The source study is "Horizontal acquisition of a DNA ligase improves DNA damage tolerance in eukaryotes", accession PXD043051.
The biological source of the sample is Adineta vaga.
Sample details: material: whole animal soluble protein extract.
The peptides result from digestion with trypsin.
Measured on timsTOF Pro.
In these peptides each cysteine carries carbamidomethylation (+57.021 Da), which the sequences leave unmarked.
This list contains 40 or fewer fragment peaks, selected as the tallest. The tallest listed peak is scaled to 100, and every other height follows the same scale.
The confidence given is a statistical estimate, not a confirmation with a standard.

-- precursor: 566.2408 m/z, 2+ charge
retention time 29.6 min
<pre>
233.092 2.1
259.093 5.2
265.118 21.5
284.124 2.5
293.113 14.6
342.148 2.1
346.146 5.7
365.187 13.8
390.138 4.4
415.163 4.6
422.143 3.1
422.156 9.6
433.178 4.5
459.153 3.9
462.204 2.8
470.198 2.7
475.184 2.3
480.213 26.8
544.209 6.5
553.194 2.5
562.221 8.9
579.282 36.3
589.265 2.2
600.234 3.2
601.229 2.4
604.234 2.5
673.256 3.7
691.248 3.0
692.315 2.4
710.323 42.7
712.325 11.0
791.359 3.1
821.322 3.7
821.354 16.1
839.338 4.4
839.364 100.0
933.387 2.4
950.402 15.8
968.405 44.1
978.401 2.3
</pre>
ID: YEEMVDSMK (99%)
PTMs: none; Molecular formula: C47H74N10O18S2; Calculated monoisotopic mass: 1130.4624 Da; Mass error: +4.1 ppm; Residues the ladder does not order: S7-K9
Explained peaks: 365.187 is y3, 480.213 is y4, 579.282 is y5, 710.323 is y6, 839.364 is y7, 968.405 is y8, 293.113 is b2, 422.156 is b3, 553.194 is b4, 462.204 is y4-H2O, 692.315 is y6-H2O, 821.354 is y7-H2O, 950.402 is y8-H2O, 265.118 is a2, 259.093 is int EE, 346.146 is int MVD, 433.178 is int MVDS, 475.184 is int EMVD